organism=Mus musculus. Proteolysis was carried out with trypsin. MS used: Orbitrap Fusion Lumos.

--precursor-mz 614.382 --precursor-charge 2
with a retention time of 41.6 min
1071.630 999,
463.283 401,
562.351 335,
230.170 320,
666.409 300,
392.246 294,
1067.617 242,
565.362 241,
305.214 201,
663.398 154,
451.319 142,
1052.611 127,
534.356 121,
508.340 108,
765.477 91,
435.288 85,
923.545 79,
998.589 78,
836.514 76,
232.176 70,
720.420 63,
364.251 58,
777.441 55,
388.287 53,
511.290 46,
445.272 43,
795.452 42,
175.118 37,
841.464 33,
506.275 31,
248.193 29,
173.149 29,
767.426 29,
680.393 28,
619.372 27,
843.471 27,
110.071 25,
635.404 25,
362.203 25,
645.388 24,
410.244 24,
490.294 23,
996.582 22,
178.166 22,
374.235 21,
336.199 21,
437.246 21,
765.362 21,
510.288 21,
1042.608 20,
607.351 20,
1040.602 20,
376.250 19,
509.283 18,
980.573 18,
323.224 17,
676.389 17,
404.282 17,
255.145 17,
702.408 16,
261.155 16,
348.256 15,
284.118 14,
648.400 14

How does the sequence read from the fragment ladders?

The neutral mass is 1226.749 Da for the 2+ precursor at m/z 614.382.

The y series is read from the C-terminus and starts from water plus a proton (19.018):
y1 451.319: +432.301 = K(+304.21)
y2 508.340: +57.021 = G
y3 565.362: +57.022 = G
y4 666.409: +101.047 = T
y5 765.477: +99.068 = V
y6 836.514: +71.037 = A
From the final y ion to the full peptide (MH+): 391.24 = S with the terminal +304.21

b series, reading in from the N-terminus, initial value a proton (1.007):
b1 392.246: +391.239 = S with the terminal +304.21
b2 463.283: +71.037 = A
b3 562.351: +99.068 = V
b4 663.398: +101.047 = T
b5 720.420: +57.022 = G
b6 777.441: +57.021 = G
End of the b ladder to MH+ - H2O: 432.31 = K(+304.21)

The matched peptide is (tmtpro)-SAVTGGK(tmtpro), calculated mass 1226.748 Da.

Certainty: very high, 99%
Marked peaks: 305.21 (cleaved tag), 364.25 (a1), 374.24 (y5-H2O++), 392.25 (b1), 410.24 (y6-NH3++), 435.29 (a2), 445.27 (b2-H2O), 451.32 (y1), 463.28 (b2), 508.34 (y2), 534.36 (a3), 562.35 (b3), 565.36 (y3), 635.40 (a4), 645.39 (b4-H2O), 648.40 (y4-H2O), 663.40 (b4), 666.41 (y4), 702.41 (b5-H2O), 720.42 (b5), 765.48 (y5), 777.44 (b6), 836.51 (y6)